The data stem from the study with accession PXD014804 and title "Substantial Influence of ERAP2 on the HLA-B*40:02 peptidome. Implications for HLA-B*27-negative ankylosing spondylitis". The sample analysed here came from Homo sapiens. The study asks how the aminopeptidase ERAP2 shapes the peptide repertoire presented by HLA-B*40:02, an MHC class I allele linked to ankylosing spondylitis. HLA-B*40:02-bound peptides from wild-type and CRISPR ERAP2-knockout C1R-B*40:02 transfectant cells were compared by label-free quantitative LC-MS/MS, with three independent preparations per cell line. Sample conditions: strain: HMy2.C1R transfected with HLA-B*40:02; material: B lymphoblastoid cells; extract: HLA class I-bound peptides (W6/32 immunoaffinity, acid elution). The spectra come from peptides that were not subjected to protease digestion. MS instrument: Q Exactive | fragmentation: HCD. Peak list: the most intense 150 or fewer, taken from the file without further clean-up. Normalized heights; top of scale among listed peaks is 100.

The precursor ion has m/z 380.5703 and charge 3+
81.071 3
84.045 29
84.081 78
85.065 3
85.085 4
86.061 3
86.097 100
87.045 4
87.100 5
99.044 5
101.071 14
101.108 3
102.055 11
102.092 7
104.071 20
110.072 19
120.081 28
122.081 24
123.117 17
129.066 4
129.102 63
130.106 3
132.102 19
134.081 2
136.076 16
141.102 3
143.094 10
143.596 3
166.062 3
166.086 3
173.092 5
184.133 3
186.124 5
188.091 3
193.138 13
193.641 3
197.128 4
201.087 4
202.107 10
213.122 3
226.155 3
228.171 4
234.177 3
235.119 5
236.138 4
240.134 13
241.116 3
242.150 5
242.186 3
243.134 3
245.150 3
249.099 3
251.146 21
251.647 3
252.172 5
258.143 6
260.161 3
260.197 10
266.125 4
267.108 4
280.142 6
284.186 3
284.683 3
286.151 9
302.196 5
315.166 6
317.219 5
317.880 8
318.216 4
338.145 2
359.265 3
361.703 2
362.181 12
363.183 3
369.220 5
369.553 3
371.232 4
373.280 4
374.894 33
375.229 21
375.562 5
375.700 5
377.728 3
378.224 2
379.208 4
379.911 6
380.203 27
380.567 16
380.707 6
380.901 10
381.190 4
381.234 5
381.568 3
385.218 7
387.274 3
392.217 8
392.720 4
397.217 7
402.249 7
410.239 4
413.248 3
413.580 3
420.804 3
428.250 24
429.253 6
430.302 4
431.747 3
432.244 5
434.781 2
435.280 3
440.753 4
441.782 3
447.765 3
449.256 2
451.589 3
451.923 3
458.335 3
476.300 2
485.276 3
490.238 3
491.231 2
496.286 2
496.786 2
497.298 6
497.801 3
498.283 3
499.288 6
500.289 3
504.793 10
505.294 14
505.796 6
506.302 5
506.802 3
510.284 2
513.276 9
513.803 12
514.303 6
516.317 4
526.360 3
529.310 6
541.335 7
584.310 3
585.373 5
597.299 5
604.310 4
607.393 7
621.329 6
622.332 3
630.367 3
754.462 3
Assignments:
86.097 → imm(L/I)
84.081 → imm(K-NH3)
374.894 → p-NH3^3
84.045 → imm(E-H2O)
120.081 → imm(F)
375.229 → p-NH3^3 isotope
132.102 → y1
110.072 → imm(H)
380.567 → p^3
240.134 → b2-H2O
102.055 → imm(E)
380.901 → p^3 isotope
260.197 → y2
607.393 → y5
497.298 → y8-H2O^2
258.143 → b2
375.562 → p-NH3^3 2nd isotope
87.100 → imm(L/I) isotope
432.244 → b7-NH3^2
375.700 → b6-NH3^2
381.234 → p^3 2nd isotope
440.753 → b7^2
85.085 → imm(K-NH3) isotope
373.280 → y3
241.116 → b2-NH3
754.462 → y6
497.801 → y8-H2O^2 isotope
630.367 → b5
242.186 → y2-H2O
441.782 → y7^2
381.568 → p^3 3rd isotope
431.747 → b7-H2O^2
101.108 → a1
377.728 → y6^2
496.286 → b8-NH3^2
496.786 → b8-NH3^2 isotope
476.300 → internal PHIK
510.284 → internal KFPH
Candidates:
1. KEKFPHIKL: 99%
Calculated monoisotopic mass: 1138.6863 Da | Matched intensity: 41% | Cleavages seen: 7 of 8 | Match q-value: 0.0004 | Neutral mass: 1138.689 Da | Residues the ladder does not order: K1-E2
Looks chimeric with: KELGLAEHQL (3+), giving y2 260.161, b3 371.232, y3 397.217, b4 428.250, b5 541.335, y5 597.299